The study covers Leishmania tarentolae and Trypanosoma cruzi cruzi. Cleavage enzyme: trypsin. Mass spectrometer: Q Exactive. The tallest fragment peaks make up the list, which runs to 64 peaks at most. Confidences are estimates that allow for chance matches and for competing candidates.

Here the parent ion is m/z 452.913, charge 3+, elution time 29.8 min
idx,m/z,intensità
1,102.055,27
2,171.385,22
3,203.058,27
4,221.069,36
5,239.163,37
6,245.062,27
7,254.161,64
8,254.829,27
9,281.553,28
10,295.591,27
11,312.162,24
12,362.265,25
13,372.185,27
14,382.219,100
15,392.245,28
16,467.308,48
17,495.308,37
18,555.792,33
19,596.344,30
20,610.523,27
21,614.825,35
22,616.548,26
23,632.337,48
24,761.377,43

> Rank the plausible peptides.
RPQLTEEERAK (almost certain)

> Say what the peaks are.
632.34 y5
761.38 y6
254.16 b2
382.22 b3
495.31 b4
596.34 b5
372.19 y6-H2O++
467.31 a4
102.06 immonium E

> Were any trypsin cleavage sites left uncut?
1 (after R9).